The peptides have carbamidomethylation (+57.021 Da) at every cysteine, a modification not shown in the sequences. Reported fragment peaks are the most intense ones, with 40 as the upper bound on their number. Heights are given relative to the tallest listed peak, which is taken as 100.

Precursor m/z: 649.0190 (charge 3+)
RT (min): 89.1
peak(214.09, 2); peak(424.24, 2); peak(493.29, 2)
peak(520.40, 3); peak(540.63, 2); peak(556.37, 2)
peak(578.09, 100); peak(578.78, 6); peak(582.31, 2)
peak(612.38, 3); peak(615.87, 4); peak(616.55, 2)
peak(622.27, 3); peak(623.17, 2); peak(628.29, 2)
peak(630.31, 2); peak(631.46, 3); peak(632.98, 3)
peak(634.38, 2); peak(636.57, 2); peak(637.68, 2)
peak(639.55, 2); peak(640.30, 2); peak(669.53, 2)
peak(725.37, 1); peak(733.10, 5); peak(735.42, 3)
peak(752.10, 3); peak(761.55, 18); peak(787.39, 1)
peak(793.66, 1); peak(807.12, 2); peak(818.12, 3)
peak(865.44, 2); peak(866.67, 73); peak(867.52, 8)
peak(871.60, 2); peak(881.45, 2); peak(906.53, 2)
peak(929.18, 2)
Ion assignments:
| m/z | ion |
|---|---|
| 612.38 | y12^2 |
| 733.10 | y15^2 +GAI |
| 761.55 | y16^2 +G |
| 818.12 | y17^2 +L |
| 866.67 | y18^2 +P |
| 214.09 | b2 +VN |
| 906.53 | b10 |
| 578.09 | y5 or y18^3 |
Best candidate: VNPLGGAIALGHPLGCTGAR[+14.0157]
Match confidence: 35%
Neutral mass: 1944.035 Da

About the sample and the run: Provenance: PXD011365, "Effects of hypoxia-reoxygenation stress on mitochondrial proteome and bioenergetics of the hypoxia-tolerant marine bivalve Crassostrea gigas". The specimen is from Magallana gigas. Experimental condition: material: gill mitochondria; extract: phosphoprotein-enriched mitochondrial proteins. The digestion used trypsin. Ions fragmented via CID. Expect fragment mass errors of up to 0.5 m/z.